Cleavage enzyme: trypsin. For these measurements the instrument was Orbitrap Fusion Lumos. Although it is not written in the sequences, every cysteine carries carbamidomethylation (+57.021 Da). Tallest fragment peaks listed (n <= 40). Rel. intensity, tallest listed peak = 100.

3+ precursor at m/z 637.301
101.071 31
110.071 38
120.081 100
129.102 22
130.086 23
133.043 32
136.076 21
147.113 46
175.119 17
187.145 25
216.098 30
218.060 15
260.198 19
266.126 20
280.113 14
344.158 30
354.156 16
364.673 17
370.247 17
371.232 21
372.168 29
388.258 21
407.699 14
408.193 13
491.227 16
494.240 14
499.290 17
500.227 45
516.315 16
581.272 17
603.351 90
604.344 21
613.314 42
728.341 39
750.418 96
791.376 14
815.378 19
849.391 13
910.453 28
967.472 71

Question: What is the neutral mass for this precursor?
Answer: 1908.881 Da, calculated as (m/z − 1.00728) × 3.

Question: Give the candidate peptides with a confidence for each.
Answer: FSHQLN[Deamidated]SQGCFSQQIK
Reliability: 99%
Also possible: none

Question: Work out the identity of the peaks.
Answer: 101.071: immonium Q | 110.071: immonium H | 120.081: immonium F | 129.102: y1-18 | 130.086: y1-17 | 133.043: immonium C(cam) | 147.113: y1 | 216.098: internal SQ | 218.060: internal GC | 260.198: y2 | 266.126: internal HQ | 344.158: internal SQQ | 354.156: b3-18 | 364.673: b6(2+) | 370.247: y3-18 | 371.232: y3-17 | 372.168: b3 | 388.258: y3 | 408.193: b7(2+) | 491.227: internal FSQQ | 494.240: internal HQLN[Deamidated] | 499.290: y4-17 | 500.227: b4 | 516.315: y4 | 603.351: y5 | 613.314: b5 | 728.341: b6 | 750.418: y6 | 815.378: b7 | 910.453: y7 | 967.472: y8

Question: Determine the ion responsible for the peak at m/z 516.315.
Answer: The signal at m/z 516.315 corresponds to y4, namely the last 4 residues (QQIK), charge 1+.

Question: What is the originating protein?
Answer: Alpha-2-macroglobulin (LOC113922167, A0A6J2D0A8), residues 290 to 305.